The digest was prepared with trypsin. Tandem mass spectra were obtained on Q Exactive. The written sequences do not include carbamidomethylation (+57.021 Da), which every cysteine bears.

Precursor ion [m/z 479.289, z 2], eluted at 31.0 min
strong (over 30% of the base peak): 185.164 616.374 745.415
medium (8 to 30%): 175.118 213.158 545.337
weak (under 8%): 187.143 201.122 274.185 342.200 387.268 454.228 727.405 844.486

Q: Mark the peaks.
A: 745.415 = y7+ | 185.164 = a2+ | 616.374 = y6+ | 213.158 = b2+ | 545.337 = y5+ | 175.118 = y1+ | 727.405 = y7-H2O+ | 844.486 = y8+ | 387.268 = y3+ | 274.185 = y2+ | 342.200 = b3+

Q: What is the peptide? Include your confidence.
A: LVEAGTLVR, probability 0.99

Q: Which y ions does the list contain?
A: y1, y2, y3, y5, y6, y7 and y8.

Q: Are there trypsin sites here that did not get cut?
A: Missed cleavages: none.